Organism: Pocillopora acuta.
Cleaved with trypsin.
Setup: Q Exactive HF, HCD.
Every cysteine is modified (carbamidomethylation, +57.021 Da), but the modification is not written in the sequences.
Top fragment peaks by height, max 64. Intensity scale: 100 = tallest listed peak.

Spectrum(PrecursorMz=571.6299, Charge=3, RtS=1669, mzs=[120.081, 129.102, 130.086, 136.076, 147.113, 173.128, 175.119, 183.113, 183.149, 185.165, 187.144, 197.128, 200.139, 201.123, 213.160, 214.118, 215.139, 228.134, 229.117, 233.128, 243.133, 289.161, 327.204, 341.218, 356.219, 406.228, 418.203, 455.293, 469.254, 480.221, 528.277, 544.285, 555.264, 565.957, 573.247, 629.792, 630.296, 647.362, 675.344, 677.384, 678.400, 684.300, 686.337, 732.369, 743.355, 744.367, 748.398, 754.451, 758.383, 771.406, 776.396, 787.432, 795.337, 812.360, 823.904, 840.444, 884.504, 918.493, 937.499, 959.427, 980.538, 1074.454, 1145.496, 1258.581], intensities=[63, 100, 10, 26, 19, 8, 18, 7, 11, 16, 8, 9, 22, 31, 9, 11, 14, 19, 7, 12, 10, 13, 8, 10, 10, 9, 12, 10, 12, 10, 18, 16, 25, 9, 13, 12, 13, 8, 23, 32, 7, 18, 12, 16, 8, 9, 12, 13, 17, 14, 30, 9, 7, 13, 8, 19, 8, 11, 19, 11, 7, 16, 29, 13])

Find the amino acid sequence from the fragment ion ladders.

The precursor appears at m/z 571.6299 with charge 3+; its neutral mass is 1711.868 Da.

The y ladder begins at 19.018 (water plus a proton) and is read from the C-terminus:
y1 175.119: +156.101 = R
y2 289.161: +114.042 = N
y3 418.203: +129.042 = E
y4 555.264: +137.061 = H
y5 684.300: +129.036 = E
y6 812.360: +128.060 = Q
y7 959.427: +147.067 = F
y8 1074.454: +115.027 = D
y9 1145.496: +71.042 = A
y10 1258.581: +113.085 = L/I
From the last y ion up to MH+: 454.29 = a gap that this step does not resolve

b series, N-terminal end first, starting from the mass of a proton (1.007):
b(n) 455.293: +454.286 = a gap that this step does not resolve
b(n) 754.451: +299.158 = a gap that fits L/I + W (order open)

Together the steps give [454.286 Da]LADFQEHENR, with each open stretch written as its mass. Each L may be isoleucine.

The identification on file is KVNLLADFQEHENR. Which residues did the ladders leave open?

454.286 Da is KVNL, whose residues add up to 454.290.
Peptide mass: 1711.864 Da (calculated).

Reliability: 99%
Explained peaks: 120.081 -> immonium F; 175.119 -> y1+; 289.161 -> y2+; 327.204 -> int(VNL); 341.218 -> int(NLL); 418.203 -> y3+; 455.293 -> b4+; 480.221 -> y7++; 555.264 -> y4+; 565.957 -> p-NH3+++; 573.247 -> y9++; 629.792 -> y10++; 630.296 -> y10++ isotope; 684.300 -> y5+; 686.337 -> y11++; 743.355 -> y12++; 754.451 -> b7+; 795.337 -> y6-NH3+; 812.360 -> y6+; 959.427 -> y7+; 1074.454 -> y8+; 1145.496 -> y9+; 1258.581 -> y10+
Probable second peptide in the scan: LREEFTPYGTITSAK (3+, m/z 571.63): 147.113 -> y1+; 406.228 -> y4+; 528.277 -> b4+; 675.344 -> b5+; 677.384 -> y7+; 776.396 -> b6+; 840.444 -> y8+; 937.499 -> y9+